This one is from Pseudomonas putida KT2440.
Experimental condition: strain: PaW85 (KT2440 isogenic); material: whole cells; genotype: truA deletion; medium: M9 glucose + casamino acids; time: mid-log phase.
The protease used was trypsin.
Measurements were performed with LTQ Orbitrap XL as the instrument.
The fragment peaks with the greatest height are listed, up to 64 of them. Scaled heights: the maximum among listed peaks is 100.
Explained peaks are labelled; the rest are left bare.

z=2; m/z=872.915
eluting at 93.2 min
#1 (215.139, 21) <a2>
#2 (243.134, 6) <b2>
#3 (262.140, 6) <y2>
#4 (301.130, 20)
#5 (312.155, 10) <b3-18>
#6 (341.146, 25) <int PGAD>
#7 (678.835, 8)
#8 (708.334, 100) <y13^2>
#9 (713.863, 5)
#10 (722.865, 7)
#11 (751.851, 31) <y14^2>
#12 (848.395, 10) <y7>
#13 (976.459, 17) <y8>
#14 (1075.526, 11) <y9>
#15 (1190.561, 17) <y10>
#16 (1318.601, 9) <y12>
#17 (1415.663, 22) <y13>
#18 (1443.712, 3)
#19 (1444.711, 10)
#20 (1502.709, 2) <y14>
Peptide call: EISPGADVQTDEQLDK
Conf.: 0.99
PTMs: none | Elemental formula: C72H117N19O31 | Bonds covered: 8 of 15 | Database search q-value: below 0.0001 | Source protein: Oxygen-dependent choline dehydrogenase (betA, Q88CW6) | Neutral mass: 1743.815 Da